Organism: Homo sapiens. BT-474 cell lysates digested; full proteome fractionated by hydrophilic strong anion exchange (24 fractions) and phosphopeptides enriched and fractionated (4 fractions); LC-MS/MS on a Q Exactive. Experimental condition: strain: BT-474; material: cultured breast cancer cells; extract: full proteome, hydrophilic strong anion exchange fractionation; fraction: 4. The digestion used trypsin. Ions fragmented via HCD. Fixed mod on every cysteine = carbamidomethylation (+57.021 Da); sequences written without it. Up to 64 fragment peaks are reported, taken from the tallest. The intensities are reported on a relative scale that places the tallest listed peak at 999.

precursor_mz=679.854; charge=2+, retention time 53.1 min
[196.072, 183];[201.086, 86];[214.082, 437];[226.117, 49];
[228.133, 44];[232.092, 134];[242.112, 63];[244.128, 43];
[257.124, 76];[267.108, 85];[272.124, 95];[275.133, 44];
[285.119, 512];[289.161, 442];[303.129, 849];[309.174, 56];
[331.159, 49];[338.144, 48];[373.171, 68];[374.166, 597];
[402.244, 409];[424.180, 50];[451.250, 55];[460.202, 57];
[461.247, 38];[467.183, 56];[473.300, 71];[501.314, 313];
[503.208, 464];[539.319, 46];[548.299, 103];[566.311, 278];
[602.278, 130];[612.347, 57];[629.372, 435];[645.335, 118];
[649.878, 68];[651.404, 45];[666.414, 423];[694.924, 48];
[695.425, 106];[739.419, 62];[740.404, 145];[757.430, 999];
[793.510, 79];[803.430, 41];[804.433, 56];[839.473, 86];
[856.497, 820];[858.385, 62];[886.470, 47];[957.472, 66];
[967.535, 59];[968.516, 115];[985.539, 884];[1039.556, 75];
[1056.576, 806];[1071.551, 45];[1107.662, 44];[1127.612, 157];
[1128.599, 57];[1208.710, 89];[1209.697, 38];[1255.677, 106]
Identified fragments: 289.161: y(2); 402.244: y(3); 501.314: y(4); 629.372: y(5); 757.430: y(6); 856.497: y(7); 985.539: y(8); 1056.576: y(9); 1127.612: y(10); 232.092: b(2); 303.129: b(3); 374.166: b(4); 503.208: b(5); 602.278: b(6); 858.385: b(8); 612.347: y(5)-NH3; 740.404: y(6)-NH3; 839.473: y(7)-NH3; 967.535: y(8)-H2O; 968.516: y(8)-NH3; 1039.556: y(9)-NH3; 214.082: b(2)-H2O; 285.119: b(3)-H2O; 275.133: a(3); 201.086: internal-AE; 226.117: internal-TAA-H2O; 228.133: internal-VQ; 244.128: internal-TAA; 257.124: internal-QQ; 272.124: internal-AAE; 373.171: internal-TAAE
Best candidate: (carb)-STAAEVQQVLNR
Certainty: 0.99
Other contenders: n/a
Mods: carbamylation on the N-terminus
Matched intensity: 77%
Cleavages seen: 9 of 11
Residues whose order the peaks leave open: S1-T2, N11-R12